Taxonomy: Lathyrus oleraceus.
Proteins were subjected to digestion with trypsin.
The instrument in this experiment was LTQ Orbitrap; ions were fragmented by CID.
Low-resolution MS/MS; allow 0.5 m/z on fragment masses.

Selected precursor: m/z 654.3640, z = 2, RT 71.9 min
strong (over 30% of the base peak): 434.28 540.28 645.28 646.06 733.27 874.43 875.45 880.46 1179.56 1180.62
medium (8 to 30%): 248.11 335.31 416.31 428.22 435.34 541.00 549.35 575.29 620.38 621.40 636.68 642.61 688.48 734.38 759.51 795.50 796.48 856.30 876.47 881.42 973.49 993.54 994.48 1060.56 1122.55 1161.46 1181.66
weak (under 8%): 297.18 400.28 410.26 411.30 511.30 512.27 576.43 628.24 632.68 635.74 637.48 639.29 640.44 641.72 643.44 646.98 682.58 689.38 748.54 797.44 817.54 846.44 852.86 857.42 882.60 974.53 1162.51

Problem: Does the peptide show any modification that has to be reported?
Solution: Nope.

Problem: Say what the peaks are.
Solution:
874.43 b8
434.28 y4
1179.56 y11
880.46 y8
875.45 b8 13C
645.28 precursor-H2O^2+
733.27 y7
1180.62 y11 13C
620.38 y6
881.42 y8 13C
993.54 y9
549.35 y5
435.34 y4 13C
973.49 b9
1161.46 b11
1122.55 y10
335.31 y3
416.31 y4-H2O
734.38 y7 13C
688.48 b6
856.30 b8-H2O
994.48 y9 13C
759.51 b7
428.22 b4
1060.56 b10
621.40 y6 13C
248.11 y2
575.29 b5
400.28 a4
974.53 b9 13C
297.18 b3-H2O
689.38 b6 13C
846.44 a8
411.30 b4-NH3
410.26 b4-H2O

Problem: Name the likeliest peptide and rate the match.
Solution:
  KGEIFLADVSTK 99%

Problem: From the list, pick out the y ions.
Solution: y2, y3, y4, y5, y6, y7, y8, y9, y10 and y11.

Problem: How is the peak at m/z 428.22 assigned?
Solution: m/z 428.22 is identified as b4, representing the first 4 residues (KGEI), charge 1+.

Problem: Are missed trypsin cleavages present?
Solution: Uncut after K1; total 1.